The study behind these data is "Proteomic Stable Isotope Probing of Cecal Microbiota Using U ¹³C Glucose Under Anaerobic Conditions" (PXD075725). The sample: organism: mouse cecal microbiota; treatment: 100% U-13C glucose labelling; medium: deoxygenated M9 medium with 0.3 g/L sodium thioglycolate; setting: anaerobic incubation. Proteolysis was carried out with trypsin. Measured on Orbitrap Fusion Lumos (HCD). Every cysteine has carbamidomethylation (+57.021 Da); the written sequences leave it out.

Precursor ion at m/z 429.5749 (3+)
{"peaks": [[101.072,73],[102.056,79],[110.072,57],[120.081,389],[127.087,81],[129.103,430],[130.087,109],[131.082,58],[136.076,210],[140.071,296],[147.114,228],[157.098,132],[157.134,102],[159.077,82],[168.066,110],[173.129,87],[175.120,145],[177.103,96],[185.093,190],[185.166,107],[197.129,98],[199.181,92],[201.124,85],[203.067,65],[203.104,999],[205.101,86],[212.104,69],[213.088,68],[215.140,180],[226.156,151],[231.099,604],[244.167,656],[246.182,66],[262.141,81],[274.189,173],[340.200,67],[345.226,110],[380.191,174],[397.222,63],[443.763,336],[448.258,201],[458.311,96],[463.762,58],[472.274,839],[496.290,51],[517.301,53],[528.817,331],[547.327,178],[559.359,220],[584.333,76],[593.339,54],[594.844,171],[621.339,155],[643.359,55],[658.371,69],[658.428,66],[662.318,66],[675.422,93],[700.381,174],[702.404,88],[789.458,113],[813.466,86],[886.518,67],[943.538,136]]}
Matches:
* TEIGPNKVGFPK (99%)
Mods: none
Chemical formula: C59H95N15O17
Theoretical neutral mass: 1285.7030 Da
Bonds covered: 10 of 11
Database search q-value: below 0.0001
Order taken from the database: G9-F10
Peak identities: 147.11 = y1, 244.17 = y2, 448.26 = y4, 547.33 = y5, 675.42 = y6, 789.46 = y7, 886.52 = y8, 443.76 = y8^2+, 943.54 = y9, 472.27 = y9^2+, 528.82 = y10^2+, 593.34 = y11^2+, 231.10 = b2, 129.10 = y1-H2O, 130.09 = y1-NH3, 226.16 = y2-H2O, 463.76 = y9-NH3^2+, 584.33 = y11-H2O^2+, 213.09 = b2-H2O, 203.10 = a2, 157.10 = internal VG, 212.10 = internal PN, 340.20 = internal PNK, 397.22 = internal GPNK, 496.29 = internal PNKVG, 643.36 = internal PNKVGF, 102.06 = imm(E), 120.08 = imm(F)